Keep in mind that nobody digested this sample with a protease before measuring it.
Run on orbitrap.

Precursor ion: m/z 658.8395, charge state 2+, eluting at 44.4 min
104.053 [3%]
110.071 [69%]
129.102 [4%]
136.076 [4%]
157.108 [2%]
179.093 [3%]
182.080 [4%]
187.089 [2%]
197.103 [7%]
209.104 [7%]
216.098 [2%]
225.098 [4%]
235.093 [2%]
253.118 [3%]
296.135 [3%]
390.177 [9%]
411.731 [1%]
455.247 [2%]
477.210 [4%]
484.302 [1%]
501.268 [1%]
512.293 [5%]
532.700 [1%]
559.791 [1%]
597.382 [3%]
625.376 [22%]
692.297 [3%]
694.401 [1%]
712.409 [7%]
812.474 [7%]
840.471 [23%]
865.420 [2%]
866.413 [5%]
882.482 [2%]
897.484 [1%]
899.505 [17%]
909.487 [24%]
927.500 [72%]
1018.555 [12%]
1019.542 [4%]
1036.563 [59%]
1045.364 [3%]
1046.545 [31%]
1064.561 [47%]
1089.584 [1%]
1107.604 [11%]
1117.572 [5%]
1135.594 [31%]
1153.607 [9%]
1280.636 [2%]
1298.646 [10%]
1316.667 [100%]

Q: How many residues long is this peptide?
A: A total of 11 residues.

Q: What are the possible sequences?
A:
#1 RQNLLSQSHAY	0.99

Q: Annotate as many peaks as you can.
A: 110.071 (imm. H); 136.076 (imm. Y); 182.080 (y1+); 197.103 (internal-SH-CO); 209.104 (internal-HA); 216.098 (internal-SQ); 225.098 (internal-SH); 253.118 (y2+); 296.135 (internal-SHA); 390.177 (y3+); 411.731 (b7-H2O++); 455.247 (b8-H2O++); 477.210 (y4+); 484.302 (a4+); 512.293 (b4+); 559.791 (b10-NH3++); 597.382 (a5+); 625.376 (b5+); 692.297 (y6+); 694.401 (b6-H2O+); 712.409 (b6+); 812.474 (a7+); 840.471 (b7+); 899.505 (a8+); 909.487 (b8-H2O+); 927.500 (b8+); 1036.563 (a9+); 1046.545 (b9-H2O+); 1064.561 (b9+); 1107.604 (a10+); 1135.594 (b10+); 1316.667 (parent+)

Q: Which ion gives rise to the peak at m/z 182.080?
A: The signal at m/z 182.080 corresponds to y1+, namely the last residue (Y), charge 1+.

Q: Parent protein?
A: Spectrin beta chain, non-erythrocytic 1 (SPTBN1, Q01082), residues 1161 to 1171.

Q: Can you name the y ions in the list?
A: y1, y2, y3, y4 and y6.

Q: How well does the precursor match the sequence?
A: Error in ppm: +0.9 (calculated m/z 658.8389).